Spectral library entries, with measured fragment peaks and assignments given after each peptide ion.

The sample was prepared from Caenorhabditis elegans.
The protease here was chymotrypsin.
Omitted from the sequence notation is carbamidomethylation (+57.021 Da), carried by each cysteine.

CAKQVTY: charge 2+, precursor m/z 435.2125
101.071 6 Imm-Q
113.071 4
116.017 3
119.049 4
120.081 5
123.044 4
129.066 3
129.103 33
133.043 20 a(1)+
136.076 71 Imm-Y
141.066 6
144.012 3
147.044 5
159.059 3
165.055 71
166.087 4
167.118 6
182.081 100 y(1)+
182.129 3
183.113 7
185.129 11
187.054 11
195.113 4
200.140 13 int(AK)
204.080 44 a(2)+
210.124 4
212.139 3
219.113 4
226.130 5
228.135 10 int(QV)
232.075 35 b(2)+
236.105 4 b(4)-NH3++
237.124 11
239.150 6
244.618 3 b(4)++
249.102 7
251.103 7
252.135 3
254.125 4
265.119 10 y(2)-H2O+
271.150 8
280.021 3
283.129 34 y(2)+
286.137 4
291.142 3
300.183 5
311.172 7
311.208 6
327.651 3
328.198 6 int(AKQ)
328.235 5
342.160 8 b(3)-H2O+
356.193 5
358.209 6
360.170 29 b(3)+
377.197 10
382.246 3
384.225 3
385.883 6
386.217 5
394.245 5
399.272 4
412.256 3
414.215 4
426.181 4
427.267 3 int(AKQV)
429.283 4
439.267 7
443.208 17
443.241 10
452.208 3
453.192 7
455.262 5
457.278 7 int(KQVT)
459.239 7
460.234 10 a(4)+
461.219 12
470.219 28 b(4)-H2O+
478.245 8
488.229 71 b(4)+
497.256 4
509.247 3
510.252 6 y(4)+
513.315 8
524.266 4
542.277 28
544.256 10
559.303 36 a(5)+
569.287 4 b(5)-H2O+
570.271 14 b(5)-NH3+
572.252 5
587.298 23 b(5)+
589.277 11
615.330 11
642.340 7
660.351 7 a(6)+
670.334 3 b(6)-H2O+
671.320 6 b(6)-NH3+
688.345 8 b(6)+
711.452 10
Probability: 99%

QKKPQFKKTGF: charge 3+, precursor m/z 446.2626
120.081 49 b(2)-H2O++
128.082 2
129.066 2
129.102 100
130.050 2
131.082 2 int(TG-CO)
136.076 5
139.086 2
147.077 3
147.113 2
156.077 6
159.076 4 int(TG)
159.092 2
165.054 2
166.086 27 y(1)+
173.128 6
175.119 3
177.102 7
185.165 3
186.124 6
194.129 2
195.113 7
198.124 2 int(PQ-CO)
201.124 3
205.098 2 y(2)-H2O+
209.092 2
212.139 3 int(KT-H2O)
222.124 6
222.161 6
223.108 14 y(2)+
226.082 3
226.119 13 int(PQ)
230.150 2 int(KT)
239.150 27 b(2)-H2O+
244.093 2
257.161 2 b(2)+
257.197 10 int(KK)
267.182 2
274.172 4
276.170 7 int(FK)
288.169 4
337.188 2
345.549 3
350.219 3
364.210 2 y(6)++
367.246 4 b(3)-H2O+
368.229 7 b(3)-NH3+
370.221 2
373.187 7 int(PQF)
404.266 3 int(FKK)
419.579 4
423.237 2
424.925 2
450.282 2
452.251 17 y(4)+
465.282 2 b(4)-NH3+
467.280 3
479.262 2
484.256 3
501.283 9 int(KPQF)
532.310 2
549.330 2 b(9)-NH3++
562.335 4 y(5)-H2O+
569.330 3
574.276 5
577.841 4 b(10)-NH3++
580.345 14 y(5)+
594.340 3
611.368 4
629.379 8 int(PQFKK)
645.312 2
653.195 2
676.325 4
694.404 5
712.417 3
716.393 2
727.414 11 y(6)+
730.425 4 int(PQFKKT)
739.427 2 b(6)-H2O+
740.410 3 b(6)-NH3+
787.449 6
805.458 5
837.467 2 y(7)-H2O+
838.448 5 y(7)-NH3+
855.473 2 y(7)+
868.508 2 b(7)-NH3+
917.491 4
952.527 30 y(8)+
995.613 5 b(8)-H2O+
1034.621 3
1060.636 2
1068.512 5
1080.620 11 y(9)+
1154.677 5 b(10)-NH3+
1171.697 14 b(10)+
1189.672 2
1273.752 6
1300.687 2
1300.776 4
1318.766 20
Probability: 99%